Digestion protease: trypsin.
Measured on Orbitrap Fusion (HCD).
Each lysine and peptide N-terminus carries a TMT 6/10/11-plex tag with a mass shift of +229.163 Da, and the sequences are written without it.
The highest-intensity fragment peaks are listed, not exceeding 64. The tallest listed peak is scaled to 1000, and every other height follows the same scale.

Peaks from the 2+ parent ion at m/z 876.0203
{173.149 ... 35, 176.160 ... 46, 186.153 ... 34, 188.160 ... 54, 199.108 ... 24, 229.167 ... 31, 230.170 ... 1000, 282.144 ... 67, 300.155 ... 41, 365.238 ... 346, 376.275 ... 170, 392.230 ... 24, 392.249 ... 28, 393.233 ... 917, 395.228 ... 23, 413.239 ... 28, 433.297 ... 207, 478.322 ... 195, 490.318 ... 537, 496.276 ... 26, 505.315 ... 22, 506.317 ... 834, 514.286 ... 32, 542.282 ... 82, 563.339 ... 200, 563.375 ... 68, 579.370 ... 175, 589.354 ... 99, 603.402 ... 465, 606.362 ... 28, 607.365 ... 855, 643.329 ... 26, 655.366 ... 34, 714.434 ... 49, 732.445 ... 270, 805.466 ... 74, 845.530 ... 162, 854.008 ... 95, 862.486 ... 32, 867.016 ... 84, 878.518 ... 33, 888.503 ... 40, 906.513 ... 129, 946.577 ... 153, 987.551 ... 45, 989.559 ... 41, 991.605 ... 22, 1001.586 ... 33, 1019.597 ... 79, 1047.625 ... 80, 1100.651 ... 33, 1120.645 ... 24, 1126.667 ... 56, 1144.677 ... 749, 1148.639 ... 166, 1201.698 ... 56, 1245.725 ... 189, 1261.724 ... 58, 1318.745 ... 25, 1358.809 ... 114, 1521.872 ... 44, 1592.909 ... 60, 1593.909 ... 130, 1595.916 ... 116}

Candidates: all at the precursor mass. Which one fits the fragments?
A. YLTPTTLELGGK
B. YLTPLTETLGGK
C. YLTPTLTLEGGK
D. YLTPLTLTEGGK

Choose A, YLTPTTLELGGK. Matched b and y ions: 20 for A, 14 for B, 16 for C and 12 for D.

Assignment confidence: 99%
Fragment ions:
mz,ion
199.108,int TP
230.170,whole tag
282.144,int TPT-H2O
300.155,int TPT
365.238,a(1)
376.275,y(1)
393.233,b(1)
413.239,int LTPT
433.297,y(2)
478.322,a(2)
490.318,y(3)
506.317,b(2)
542.282,int PTTLE
579.370,a(3)
589.354,b(3)-H2O
603.402,y(4)
607.365,b(3)
655.366,int PTTLEL
714.434,y(5)-H2O
732.445,y(5)
805.466,b(5)
845.530,y(6)
867.016,prec-H2O(2+)
878.518,a(6)
888.503,b(6)-H2O
906.513,b(6)
946.577,y(7)
991.605,a(7)
1001.586,b(7)-H2O
1019.597,b(7)
1047.625,y(8)
1120.645,a(8)
1126.667,y(9)-H2O
1144.677,y(9)
1148.639,b(8)
1245.725,y(10)
1261.724,b(9)
1318.745,b(10)
1358.809,y(11)